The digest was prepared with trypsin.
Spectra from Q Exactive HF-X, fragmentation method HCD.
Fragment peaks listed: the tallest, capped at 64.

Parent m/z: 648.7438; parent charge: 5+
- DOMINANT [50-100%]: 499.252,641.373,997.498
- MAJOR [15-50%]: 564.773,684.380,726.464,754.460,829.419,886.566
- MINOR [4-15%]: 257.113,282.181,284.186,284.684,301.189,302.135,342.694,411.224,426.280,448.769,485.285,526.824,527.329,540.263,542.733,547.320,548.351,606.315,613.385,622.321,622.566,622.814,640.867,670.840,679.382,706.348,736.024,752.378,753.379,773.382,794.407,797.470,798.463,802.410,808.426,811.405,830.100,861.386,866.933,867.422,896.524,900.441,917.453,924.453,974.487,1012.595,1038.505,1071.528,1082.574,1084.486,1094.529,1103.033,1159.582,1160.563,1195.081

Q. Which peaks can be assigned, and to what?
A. 282.18: IPA internal, 301.19: y3, 342.69: y6++, 411.22: PAIE internal, 426.28: b4, 448.77: y8++, 527.33: b5, 540.26: PAIEE internal, 547.32: y5, 641.37: b6, 684.38: y6, 754.46: b7, 773.38: y20+++, 797.47: y7, 829.42: y22+++, 867.42: y15++, 896.52: y8, 924.45: y16++, 1038.51: y18++, 1094.53: y19-NH3++, 1103.03: y19++, 1159.58: y20++, 1195.08: y21++

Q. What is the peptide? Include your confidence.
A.
- RIGVTNIPAIEEVNM[Oxidation]FKNDGEVIHFVGPK	0.99

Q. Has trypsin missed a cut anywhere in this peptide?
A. The missed-cleavage count is 2, with no cut after R1 and K17.

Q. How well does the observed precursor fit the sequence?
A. The m/z calculates to 648.7435, so the error is +0.5 ppm.

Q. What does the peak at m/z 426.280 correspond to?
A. The signal at m/z 426.280 corresponds to b4, namely the first 4 residues (RIGV), charge 1+.